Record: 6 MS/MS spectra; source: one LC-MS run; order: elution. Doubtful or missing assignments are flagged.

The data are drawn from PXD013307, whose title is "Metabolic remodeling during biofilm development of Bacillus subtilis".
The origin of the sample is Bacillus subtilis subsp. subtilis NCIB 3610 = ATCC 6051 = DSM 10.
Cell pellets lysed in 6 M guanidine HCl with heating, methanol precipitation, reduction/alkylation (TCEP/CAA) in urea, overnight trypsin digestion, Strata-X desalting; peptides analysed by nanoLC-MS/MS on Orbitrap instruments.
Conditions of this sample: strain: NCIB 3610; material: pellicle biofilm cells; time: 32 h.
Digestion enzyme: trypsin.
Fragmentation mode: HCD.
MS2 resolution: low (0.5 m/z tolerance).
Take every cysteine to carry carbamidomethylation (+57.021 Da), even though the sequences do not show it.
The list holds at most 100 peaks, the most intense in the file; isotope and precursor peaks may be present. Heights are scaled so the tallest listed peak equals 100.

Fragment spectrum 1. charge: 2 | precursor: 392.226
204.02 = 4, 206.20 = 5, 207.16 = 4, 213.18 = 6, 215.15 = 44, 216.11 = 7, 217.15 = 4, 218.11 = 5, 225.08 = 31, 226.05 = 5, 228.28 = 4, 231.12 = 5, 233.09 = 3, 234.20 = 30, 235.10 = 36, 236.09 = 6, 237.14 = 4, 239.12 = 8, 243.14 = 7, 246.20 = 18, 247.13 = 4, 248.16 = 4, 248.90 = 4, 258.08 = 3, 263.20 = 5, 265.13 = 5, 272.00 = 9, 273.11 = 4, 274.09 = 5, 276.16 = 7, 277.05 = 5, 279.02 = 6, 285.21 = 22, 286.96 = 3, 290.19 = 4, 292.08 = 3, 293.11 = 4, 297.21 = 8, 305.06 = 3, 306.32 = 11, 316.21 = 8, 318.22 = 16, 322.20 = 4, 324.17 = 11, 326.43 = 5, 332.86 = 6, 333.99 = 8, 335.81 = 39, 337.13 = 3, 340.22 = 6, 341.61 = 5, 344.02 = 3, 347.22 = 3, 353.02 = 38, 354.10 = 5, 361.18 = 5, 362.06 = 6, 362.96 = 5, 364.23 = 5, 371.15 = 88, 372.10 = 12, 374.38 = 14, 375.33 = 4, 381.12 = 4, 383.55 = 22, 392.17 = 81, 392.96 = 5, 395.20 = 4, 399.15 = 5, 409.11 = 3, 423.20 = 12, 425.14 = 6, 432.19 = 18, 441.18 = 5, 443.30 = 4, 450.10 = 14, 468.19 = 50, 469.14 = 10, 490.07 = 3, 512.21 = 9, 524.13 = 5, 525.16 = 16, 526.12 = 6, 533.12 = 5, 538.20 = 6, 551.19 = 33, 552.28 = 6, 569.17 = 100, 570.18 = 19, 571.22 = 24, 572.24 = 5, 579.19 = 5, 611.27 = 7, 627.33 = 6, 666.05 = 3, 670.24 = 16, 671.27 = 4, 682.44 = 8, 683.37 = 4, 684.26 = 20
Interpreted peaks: none
Best match: unidentified

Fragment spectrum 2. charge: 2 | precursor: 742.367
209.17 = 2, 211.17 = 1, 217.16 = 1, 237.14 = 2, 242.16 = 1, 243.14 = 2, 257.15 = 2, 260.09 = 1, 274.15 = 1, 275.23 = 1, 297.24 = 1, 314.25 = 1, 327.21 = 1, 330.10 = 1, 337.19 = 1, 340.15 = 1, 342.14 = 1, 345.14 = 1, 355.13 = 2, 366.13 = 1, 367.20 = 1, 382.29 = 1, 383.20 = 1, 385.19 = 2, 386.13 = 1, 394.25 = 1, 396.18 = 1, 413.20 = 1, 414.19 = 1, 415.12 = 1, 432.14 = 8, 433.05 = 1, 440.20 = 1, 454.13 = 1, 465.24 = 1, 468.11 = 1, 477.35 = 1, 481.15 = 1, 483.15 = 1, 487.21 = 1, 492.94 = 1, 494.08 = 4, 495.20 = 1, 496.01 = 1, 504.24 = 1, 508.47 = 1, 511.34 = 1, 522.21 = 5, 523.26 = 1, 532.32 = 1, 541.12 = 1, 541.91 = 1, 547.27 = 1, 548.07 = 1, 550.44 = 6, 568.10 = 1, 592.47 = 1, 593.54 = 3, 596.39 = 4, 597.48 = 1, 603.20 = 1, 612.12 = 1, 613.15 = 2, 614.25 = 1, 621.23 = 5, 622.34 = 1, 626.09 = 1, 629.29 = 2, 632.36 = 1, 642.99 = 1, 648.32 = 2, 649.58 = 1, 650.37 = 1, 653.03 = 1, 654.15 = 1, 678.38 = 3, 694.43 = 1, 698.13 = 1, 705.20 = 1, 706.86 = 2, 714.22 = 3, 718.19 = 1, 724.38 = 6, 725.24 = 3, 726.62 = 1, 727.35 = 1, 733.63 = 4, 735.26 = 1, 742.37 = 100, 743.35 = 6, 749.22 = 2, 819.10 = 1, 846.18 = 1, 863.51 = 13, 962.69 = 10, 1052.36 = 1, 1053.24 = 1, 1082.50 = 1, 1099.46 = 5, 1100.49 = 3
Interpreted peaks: none
Best match: not identified

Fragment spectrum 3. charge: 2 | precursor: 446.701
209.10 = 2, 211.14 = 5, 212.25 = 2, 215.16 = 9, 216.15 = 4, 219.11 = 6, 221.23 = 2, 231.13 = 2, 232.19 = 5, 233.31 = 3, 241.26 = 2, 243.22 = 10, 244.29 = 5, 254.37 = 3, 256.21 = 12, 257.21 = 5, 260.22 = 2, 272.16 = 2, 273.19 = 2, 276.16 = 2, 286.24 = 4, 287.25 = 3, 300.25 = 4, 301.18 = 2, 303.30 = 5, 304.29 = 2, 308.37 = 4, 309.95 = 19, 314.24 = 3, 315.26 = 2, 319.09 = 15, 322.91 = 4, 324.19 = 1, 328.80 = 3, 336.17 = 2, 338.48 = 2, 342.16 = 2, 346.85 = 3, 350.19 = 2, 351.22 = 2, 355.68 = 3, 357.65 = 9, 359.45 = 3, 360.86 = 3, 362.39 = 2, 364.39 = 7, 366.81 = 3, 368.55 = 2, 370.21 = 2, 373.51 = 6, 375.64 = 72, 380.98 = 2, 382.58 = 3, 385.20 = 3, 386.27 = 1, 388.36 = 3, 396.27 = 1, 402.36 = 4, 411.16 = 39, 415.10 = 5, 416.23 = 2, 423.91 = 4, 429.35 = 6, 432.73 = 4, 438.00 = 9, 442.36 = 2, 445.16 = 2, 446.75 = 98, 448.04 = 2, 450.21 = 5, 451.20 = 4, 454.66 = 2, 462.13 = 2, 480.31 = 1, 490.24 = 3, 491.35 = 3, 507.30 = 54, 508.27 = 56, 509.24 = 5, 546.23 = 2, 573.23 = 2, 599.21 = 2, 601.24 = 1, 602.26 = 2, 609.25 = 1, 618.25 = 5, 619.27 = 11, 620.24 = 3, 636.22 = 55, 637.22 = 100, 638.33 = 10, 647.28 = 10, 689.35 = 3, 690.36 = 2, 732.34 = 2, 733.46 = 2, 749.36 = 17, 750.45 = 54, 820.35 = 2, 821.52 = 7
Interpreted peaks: none
Best match: not identified

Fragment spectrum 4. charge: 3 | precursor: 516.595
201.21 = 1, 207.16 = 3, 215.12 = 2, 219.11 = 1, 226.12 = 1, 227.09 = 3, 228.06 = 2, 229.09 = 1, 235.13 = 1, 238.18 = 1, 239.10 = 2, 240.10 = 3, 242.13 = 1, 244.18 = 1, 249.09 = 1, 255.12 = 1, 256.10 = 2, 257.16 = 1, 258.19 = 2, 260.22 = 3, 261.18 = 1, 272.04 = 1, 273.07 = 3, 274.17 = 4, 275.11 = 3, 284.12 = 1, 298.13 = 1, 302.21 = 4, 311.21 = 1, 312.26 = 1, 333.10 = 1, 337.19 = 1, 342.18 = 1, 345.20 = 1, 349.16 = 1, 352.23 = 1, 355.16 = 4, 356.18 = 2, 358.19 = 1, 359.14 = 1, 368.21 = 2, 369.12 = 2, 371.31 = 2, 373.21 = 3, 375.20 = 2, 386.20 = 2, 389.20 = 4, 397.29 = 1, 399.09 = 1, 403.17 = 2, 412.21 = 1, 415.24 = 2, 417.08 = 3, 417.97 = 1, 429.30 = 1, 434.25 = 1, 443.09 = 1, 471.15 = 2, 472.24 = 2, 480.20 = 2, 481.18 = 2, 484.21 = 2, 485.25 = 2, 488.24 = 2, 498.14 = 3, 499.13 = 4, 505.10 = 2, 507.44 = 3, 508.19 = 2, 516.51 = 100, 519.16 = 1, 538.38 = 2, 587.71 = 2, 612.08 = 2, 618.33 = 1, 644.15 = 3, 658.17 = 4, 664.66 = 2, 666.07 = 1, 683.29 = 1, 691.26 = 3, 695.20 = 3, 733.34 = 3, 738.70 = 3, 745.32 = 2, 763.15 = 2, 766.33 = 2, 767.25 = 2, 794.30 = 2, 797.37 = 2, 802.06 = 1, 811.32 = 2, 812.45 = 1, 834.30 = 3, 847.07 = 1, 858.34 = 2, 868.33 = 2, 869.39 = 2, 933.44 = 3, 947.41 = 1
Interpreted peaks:
- 274.17: y2
- 373.21: y3
- 472.24: y4
- 273.07: b3
- 386.20: b4
- 745.32: b7
- 358.19: a4
Best match: SGQIEDDMTVVVVR
Confidence: unlikely
Other contenders: SSVVVVGTQWGDEGK - unlikely
More than one peptide fits the precursor and some of the fragments.

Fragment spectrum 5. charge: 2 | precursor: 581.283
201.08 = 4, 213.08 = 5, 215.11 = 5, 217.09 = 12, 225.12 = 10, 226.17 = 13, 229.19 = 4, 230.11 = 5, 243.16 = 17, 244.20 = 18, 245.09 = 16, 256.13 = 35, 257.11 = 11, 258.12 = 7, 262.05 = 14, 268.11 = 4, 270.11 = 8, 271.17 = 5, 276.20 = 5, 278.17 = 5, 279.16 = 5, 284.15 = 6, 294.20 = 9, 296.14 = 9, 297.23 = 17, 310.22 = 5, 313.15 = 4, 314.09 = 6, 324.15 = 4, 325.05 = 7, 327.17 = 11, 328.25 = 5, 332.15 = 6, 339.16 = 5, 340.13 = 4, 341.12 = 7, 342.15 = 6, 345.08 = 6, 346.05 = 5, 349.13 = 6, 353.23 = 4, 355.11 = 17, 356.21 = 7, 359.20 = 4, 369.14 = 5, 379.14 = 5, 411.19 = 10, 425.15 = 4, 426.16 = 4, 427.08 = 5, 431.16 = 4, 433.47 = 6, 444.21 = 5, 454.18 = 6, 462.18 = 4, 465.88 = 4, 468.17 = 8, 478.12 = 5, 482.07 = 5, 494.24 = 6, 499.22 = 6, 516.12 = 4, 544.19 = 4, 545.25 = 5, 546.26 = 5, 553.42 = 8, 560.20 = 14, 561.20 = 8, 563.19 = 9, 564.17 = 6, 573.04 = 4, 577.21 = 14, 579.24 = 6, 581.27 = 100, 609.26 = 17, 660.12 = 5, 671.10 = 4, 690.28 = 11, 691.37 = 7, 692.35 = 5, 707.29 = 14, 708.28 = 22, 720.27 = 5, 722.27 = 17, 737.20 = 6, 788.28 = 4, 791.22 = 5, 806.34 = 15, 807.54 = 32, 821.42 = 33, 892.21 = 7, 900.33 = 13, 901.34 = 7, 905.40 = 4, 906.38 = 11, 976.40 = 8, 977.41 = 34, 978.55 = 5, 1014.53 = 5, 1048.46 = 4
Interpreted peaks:
- 294.20: y2
- 494.24: y4
- 609.26: y5
- 900.33: y7
- 1014.53: y8
- 262.05: b2
- 425.15: b3
- 276.20: y2-H2O
- 901.34: y7 13C
Best match: FNYQDSIFK
Confidence: likely
Other contenders: none

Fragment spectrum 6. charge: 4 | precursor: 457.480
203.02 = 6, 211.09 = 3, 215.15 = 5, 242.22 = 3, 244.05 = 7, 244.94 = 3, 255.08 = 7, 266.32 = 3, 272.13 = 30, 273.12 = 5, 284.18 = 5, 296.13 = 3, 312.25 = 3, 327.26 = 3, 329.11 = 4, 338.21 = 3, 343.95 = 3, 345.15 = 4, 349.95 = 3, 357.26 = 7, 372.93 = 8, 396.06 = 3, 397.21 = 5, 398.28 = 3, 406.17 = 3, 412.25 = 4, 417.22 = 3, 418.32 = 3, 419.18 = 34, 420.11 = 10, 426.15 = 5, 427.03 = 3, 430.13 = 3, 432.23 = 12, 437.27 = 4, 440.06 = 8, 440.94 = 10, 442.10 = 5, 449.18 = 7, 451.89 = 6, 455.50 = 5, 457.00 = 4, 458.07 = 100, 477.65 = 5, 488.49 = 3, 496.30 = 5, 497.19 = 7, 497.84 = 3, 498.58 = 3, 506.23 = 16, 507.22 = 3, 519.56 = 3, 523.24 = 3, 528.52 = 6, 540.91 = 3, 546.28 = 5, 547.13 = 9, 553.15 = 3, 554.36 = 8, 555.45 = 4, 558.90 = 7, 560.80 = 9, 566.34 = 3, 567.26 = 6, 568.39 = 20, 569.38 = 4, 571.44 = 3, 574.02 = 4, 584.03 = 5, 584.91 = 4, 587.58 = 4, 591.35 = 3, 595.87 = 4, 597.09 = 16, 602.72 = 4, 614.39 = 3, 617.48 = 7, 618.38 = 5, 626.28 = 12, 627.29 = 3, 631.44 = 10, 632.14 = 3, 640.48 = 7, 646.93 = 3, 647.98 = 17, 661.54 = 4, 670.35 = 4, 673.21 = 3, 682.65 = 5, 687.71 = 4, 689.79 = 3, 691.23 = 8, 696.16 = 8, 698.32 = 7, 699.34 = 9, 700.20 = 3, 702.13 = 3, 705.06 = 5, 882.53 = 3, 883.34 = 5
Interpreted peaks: none
Best match: none found